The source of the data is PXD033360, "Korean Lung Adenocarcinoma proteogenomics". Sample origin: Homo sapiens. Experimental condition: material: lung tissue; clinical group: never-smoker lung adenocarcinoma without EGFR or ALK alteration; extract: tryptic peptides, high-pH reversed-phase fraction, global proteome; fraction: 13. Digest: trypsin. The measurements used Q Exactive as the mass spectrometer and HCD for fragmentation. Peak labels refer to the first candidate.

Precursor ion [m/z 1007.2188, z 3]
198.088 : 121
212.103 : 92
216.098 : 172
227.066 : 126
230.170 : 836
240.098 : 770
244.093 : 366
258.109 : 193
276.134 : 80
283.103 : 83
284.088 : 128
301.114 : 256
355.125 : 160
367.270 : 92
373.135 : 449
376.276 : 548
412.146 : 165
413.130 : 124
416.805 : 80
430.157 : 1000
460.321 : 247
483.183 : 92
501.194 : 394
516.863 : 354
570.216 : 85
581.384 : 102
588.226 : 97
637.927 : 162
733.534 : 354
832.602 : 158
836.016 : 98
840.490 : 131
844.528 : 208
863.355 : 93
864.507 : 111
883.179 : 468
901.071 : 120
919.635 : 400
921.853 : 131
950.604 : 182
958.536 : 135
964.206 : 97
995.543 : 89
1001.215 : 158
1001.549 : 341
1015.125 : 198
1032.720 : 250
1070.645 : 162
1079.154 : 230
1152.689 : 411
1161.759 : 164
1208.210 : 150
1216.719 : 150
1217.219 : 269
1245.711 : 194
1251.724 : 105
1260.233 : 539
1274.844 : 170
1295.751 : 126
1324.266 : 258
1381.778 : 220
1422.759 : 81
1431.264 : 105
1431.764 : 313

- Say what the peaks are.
  y1 at 376.276, y2 at 733.534, y2(2+) at 367.270, y3 at 832.602, y3(2+) at 416.805, y4 at 919.635, y4(2+) at 460.321, y5 at 1032.720, y5(2+) at 516.863, y6 at 1161.759, y6(2+) at 581.384, y7 at 1274.844, y7(2+) at 637.927, y10(2+) at 844.528, y11(2+) at 901.071, y12(2+) at 950.604, y13(2+) at 1015.125, y14(2+) at 1079.154, y15(2+) at 1152.689, y16(2+) at 1216.719, y17(2+) at 1260.233, y18(2+) at 1295.751, y19(2+) at 1324.266, y19(3+) at 883.179, y20(2+) at 1381.778, y21(3+) at 964.206, b2 at 258.109, b3 at 373.135, b4 at 430.157, b5 at 501.194, b6 at 588.226, b8 at 863.355, y10-NH3(2+) at 836.016, y14-NH3(2+) at 1070.645, y16-NH3(2+) at 1208.210, y17-NH3(2+) at 1251.724, b2-H2O at 240.098, b3-H2O at 355.125, b4-H2O at 412.146, b4-NH3 at 413.130, b5-H2O at 483.183, b6-H2O at 570.216, parent-H2O(3+) at 1001.215, parent-NH3(3+) at 1001.549, SQ-H2O internal at 198.088, SQ internal at 216.098, QD internal at 244.093, QF internal at 276.134, QDG internal at 301.114, whole tag at 230.170, y16(2+) 13C at 1217.219

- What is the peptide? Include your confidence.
  (ac)-SQDGASQFQEVIRQELELSVK(tmt)K(tmt)
Match confidence: 99%